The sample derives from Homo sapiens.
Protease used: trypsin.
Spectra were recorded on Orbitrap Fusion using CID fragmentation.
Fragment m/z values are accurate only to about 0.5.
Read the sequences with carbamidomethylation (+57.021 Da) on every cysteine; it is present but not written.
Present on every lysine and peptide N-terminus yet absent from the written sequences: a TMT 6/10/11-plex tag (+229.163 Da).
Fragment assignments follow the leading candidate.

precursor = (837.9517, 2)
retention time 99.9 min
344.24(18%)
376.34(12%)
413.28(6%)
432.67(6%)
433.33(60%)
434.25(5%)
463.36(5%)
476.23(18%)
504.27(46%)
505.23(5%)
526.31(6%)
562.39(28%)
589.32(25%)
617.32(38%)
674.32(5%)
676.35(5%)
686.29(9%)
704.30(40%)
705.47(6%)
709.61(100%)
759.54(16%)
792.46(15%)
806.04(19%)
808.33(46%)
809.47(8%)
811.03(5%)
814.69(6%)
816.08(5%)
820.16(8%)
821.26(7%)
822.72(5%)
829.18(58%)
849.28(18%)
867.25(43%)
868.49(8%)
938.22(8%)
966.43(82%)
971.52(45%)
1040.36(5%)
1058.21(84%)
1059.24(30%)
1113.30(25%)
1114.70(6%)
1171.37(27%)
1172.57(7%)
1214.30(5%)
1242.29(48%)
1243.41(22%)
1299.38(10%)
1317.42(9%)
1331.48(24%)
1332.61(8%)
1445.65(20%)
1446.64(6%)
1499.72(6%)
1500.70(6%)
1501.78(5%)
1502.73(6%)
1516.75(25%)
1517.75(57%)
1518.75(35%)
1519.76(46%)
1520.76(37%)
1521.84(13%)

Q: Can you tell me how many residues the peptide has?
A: 10 residues long.

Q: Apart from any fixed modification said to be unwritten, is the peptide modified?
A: No, none to report.

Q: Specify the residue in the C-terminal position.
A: Lysine, symbol K.

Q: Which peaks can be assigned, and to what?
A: 344.24 -> b1 | 376.34 -> y1 | 433.33 -> y2 | 434.25 -> y2 M+1 | 476.23 -> a2 | 504.27 -> b2 | 505.23 -> b2 M+1 | 562.39 -> y3 | 589.32 -> a3 | 617.32 -> b3 | 676.35 -> a4 | 686.29 -> b4-18 | 704.30 -> b4 | 705.47 -> b4 M+1 | 709.61 -> y4 | 808.33 -> y5 | 809.47 -> y5 M+1 | 829.18 -> precursor-18^2+ | 849.28 -> b5-18 | 867.25 -> b5 | 966.43 -> b6 | 971.52 -> y6 | 1040.36 -> y7-18 | 1058.21 -> y7 | 1059.24 -> y7 M+1 | 1113.30 -> b7 | 1171.37 -> y8 | 1172.57 -> y8 M+1 | 1299.38 -> b9 | 1331.48 -> y9 | 1332.61 -> y9 M+1

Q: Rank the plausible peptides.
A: NCISYVFEGK, near certain, 99%

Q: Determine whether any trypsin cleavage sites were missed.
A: No site was missed.

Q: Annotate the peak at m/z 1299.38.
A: That peak, m/z 1299.38, is b9: the first 9 residues (NCISYVFEG), charge 1+.